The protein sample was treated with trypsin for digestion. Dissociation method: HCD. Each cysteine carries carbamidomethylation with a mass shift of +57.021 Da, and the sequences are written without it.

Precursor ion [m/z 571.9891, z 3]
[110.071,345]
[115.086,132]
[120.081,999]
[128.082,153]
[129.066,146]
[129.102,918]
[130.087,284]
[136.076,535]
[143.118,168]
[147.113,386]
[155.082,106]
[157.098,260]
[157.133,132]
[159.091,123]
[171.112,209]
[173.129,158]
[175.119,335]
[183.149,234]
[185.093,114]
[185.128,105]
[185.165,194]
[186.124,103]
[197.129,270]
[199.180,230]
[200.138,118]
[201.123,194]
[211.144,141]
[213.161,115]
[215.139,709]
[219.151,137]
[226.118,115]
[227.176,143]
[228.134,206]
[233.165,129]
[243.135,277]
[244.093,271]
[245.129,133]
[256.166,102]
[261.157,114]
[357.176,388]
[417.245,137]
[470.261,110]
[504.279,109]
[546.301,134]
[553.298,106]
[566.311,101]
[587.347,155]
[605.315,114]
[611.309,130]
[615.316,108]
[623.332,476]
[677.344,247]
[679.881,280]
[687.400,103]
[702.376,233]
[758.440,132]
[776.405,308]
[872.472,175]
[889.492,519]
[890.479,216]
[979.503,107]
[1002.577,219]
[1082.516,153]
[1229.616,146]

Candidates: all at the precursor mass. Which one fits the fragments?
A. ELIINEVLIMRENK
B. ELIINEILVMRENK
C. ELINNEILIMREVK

The answer is ELIINEILVMRENK, option B.

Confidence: 99%
Annotation: 129.10 y1-H2O, 130.09 y1-NH3, 147.11 y1, 215.14 a2, 243.14 b2, 261.16 y2, 357.18 int(INE), 470.26 int(IINE), 546.30 y4, 566.31 y9++, 623.33 y10++, 677.34 y5, 679.88 y11++, 776.41 y6, 872.47 y7-NH3, 889.49 y7, 1002.58 y8